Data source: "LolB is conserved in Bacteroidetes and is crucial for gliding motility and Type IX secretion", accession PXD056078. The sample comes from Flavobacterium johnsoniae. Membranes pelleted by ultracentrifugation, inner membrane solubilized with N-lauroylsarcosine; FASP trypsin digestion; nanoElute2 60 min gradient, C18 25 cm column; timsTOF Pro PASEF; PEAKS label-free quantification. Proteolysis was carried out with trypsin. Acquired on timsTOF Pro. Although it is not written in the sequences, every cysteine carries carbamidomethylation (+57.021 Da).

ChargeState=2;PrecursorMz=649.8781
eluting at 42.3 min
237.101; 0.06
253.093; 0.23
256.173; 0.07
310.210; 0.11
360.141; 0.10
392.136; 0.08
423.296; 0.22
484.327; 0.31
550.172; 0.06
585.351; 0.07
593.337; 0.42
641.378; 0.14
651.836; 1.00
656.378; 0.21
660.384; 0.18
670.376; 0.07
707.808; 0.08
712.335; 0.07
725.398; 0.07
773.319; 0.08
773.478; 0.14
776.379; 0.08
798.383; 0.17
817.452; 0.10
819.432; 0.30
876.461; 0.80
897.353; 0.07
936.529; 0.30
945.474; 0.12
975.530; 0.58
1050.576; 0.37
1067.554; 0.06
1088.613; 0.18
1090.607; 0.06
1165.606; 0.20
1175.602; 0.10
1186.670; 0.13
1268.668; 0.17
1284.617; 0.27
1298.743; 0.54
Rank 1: LPIVGYGDPVLR
Assignment confidence: near certain, 99%
Explained intensity: 43%; Bonds covered: 7 of 11; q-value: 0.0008; Source protein: Peptide deformylase (def, A5FGV5); Order not shown by the fragments: G7-D8, P9-R12
Fragment matches: 423.30 -> b4, 484.33 -> y4, 593.34 -> y11^2+, 656.38 -> y6, 819.43 -> y7, 876.46 -> y8, 975.53 -> y9, 1088.61 -> y10, 1298.74 -> prec